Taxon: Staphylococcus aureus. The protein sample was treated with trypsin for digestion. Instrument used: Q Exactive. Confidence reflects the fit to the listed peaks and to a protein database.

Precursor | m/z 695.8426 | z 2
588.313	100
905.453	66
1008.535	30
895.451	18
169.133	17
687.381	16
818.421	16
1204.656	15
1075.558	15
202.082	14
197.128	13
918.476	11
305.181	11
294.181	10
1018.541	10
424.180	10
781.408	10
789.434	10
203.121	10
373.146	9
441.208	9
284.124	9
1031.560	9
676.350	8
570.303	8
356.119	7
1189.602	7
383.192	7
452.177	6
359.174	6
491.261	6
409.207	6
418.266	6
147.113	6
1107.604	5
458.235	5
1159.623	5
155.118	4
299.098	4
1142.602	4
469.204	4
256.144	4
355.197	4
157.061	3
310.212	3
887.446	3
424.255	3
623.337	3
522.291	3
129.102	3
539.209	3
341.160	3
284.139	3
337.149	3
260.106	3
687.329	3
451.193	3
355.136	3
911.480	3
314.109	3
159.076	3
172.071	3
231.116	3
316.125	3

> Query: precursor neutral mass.
Subtract 1.00728 from the m/z and multiply the result by 2: 1389.671 Da.

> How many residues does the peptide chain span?
The peptide is 13 residues long.

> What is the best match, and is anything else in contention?
- SNNGLSMVPWGTK (0.99)

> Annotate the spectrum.
ion	m/z
y1-H2O	129.102
y1	147.113
int(GT)	159.076
int(VP-CO)	169.133
int(NG)	172.071
int(VP)	197.128
b2	202.082
int(MV-CO)	203.121
int(MV)	231.116
int(PW-CO)	256.144
int(PW)	284.139
b3-NH3	299.098
y3	305.181
b3	316.125
int(PWG)	341.160
b4-H2O	355.136
b4-NH3	356.119
b4	373.146
b5-NH3	469.204
y4	491.261
y5-H2O	570.303
y5	588.313
parent-NH3(2+)	687.329
y6	687.381
y7	818.421
y8-H2O	887.446
y8	905.453
y9	1018.541
y10	1075.558
y11	1189.602

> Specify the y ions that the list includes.
y1, y3, y4, y5, y6, y7, y8, y9, y10 and y11.

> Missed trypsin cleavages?
None were missed.

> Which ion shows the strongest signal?
The identity of the m/z 588.313 peak is y5: the last 5 residues (PWGTK), charge 1+.

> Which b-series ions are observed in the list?
b2, b3 and b4.